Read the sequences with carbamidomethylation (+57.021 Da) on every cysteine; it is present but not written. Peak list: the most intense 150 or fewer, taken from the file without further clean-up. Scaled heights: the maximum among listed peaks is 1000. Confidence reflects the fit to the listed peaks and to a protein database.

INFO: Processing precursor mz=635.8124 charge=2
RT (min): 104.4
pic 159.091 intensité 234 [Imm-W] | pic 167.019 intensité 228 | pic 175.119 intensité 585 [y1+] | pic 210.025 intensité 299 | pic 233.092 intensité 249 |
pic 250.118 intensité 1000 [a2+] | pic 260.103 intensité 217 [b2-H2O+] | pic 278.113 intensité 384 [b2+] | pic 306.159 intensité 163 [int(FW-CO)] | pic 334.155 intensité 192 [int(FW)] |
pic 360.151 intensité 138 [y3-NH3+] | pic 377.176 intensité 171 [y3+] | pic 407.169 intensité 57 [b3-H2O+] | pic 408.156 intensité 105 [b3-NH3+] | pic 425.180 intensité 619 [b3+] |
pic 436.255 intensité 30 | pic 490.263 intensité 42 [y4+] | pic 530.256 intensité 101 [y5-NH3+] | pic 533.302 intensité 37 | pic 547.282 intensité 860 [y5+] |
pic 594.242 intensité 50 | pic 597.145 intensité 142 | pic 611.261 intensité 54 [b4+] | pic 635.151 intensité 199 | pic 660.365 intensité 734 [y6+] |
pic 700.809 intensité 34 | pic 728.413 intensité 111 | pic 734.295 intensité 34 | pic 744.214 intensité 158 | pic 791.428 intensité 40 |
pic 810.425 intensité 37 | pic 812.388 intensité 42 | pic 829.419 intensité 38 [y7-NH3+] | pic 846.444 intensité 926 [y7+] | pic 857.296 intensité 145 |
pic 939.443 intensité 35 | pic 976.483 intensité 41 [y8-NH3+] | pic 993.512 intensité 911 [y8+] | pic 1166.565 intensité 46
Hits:
- NYFWIGLSDR 99%
Monoisotopic mass: 1269.6142 Da
Precursor mass error: -3.1 ppm
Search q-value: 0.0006
Specificity: one end was not made by the enzyme
Order taken from the database: N1-Y2, S8-D9

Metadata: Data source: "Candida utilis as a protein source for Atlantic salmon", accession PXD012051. Taxon: Salmo salar. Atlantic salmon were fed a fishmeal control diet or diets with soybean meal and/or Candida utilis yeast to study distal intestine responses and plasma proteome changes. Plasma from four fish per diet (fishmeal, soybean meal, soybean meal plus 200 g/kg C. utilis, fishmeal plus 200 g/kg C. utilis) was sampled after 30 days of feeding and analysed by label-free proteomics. The sample: material: blood plasma. Digestion was done with trypsin. The mass spectrometer used for acquisition was Q Exactive.